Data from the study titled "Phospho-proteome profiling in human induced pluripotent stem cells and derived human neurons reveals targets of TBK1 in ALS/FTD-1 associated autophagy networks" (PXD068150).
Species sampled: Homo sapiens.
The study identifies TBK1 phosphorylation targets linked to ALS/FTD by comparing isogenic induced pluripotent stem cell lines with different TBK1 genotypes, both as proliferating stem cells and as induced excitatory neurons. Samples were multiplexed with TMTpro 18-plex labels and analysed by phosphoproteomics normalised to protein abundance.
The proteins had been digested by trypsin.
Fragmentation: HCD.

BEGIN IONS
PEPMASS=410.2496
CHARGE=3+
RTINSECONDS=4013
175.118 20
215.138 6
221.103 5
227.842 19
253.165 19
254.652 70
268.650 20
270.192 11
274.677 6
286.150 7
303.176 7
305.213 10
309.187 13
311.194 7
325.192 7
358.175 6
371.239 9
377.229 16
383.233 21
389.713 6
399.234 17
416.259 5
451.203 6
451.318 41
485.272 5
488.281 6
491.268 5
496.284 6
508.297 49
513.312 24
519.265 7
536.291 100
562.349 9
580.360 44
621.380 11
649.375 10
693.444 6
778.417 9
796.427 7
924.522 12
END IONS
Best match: IREHLEK[TMTpro]
Estimated probability: 0.80
Runners-up: LREHIEK[TMTpro] 0.15
Matched peaks for the leading candidate: b2-NH3+ = 253.165 | b4++ = 268.650 | b2+ = 270.192 | int RE = 286.150 | cleaved tag = 305.213 | b5++ = 325.192 | a3+ = 371.239 | b6++ = 389.713 | b3+ = 399.234 | y1+ = 451.318 | a4+ = 508.297 | b4-NH3+ = 519.265 | b4+ = 536.291 | y2-H2O+ = 562.349 | y2+ = 580.360 | a5+ = 621.380 | b5+ = 649.375 | y3+ = 693.444 | b6+ = 778.417